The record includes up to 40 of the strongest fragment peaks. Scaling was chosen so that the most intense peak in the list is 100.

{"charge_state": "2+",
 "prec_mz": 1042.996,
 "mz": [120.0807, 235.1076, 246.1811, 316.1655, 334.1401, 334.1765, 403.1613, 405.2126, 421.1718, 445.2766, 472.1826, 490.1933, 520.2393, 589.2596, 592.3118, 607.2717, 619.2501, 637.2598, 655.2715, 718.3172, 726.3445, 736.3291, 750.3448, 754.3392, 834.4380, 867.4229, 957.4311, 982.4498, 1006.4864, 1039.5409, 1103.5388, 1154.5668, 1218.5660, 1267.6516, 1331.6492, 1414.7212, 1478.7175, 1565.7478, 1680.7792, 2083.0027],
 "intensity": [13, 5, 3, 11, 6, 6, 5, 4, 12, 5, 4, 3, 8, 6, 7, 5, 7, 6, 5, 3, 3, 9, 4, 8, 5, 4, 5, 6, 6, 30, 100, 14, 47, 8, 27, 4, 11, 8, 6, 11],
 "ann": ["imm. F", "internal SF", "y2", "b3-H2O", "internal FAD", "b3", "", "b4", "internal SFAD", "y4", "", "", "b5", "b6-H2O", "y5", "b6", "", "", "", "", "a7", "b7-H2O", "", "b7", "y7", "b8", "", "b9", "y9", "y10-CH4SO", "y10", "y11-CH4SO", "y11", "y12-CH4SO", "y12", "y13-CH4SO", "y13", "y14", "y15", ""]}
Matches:
1. VSFADSFIDPGDEIM[Oxidation]AQVK, 0.99
PTMs: oxidation on M15; Formula: C92H141N21O32S; Explained intensity: 88%; Bonds covered: 12 of 18; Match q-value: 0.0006; Observed mass: 2083.977 Da; Stretches of unproven order: V1-F3, G11-D12, E13-I14, A16-Q17, V18-K19

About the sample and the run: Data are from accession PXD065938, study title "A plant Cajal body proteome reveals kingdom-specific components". organism=Nicotiana benthamiana. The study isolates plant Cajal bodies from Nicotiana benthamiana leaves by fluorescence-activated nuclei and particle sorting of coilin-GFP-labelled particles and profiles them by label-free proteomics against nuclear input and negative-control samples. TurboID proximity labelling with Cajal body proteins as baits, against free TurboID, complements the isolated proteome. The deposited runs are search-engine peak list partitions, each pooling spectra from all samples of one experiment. The sample: material: leaf nuclear fractions and isolated Cajal bodies; extract: fluorescence-activated sorted nuclei and particles, crosslink reversed; method: label-free, Orbitrap Exploris 480, top20 HCD; pooled peak list. Proteins were digested with trypsin. Note that fragments of known charge are reported as if singly charged.